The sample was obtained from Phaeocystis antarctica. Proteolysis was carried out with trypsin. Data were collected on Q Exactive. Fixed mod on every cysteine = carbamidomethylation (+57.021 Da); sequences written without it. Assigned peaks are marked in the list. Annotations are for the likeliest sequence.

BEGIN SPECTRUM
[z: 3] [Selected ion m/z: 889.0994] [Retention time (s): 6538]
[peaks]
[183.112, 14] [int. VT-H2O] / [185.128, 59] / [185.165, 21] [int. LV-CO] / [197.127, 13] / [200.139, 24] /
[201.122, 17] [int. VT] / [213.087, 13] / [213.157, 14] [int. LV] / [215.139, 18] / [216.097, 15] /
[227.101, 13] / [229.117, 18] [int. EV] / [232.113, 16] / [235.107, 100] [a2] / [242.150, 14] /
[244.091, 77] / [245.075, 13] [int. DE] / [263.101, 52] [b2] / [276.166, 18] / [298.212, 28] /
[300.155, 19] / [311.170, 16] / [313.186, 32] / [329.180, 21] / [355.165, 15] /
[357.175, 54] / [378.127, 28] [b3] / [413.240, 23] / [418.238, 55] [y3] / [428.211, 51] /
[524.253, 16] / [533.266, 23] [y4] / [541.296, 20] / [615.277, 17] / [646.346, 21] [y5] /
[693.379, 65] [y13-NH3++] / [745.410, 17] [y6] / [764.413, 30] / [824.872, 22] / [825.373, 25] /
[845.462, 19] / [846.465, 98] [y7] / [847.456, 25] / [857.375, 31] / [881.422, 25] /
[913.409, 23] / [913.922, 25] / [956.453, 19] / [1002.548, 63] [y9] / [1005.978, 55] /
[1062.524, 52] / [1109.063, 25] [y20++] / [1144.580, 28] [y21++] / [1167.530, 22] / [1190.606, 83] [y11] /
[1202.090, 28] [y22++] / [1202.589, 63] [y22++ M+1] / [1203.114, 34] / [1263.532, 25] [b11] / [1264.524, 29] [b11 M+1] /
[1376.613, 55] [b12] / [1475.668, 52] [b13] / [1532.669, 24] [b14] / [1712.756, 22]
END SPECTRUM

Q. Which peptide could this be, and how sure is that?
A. DFDAADEVRDELVGMGVTVLDKDR (very strong, 99%)

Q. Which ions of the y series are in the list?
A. y3, y4, y5, y6, y7, y9, y11, y20, y21 and y22.

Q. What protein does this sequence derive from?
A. Cysteinyl-tRNA ligase anticodon binding domain-containing protein (PANT1444_LOCUS10316, A0A7S0EQ48), residues 88 to 111.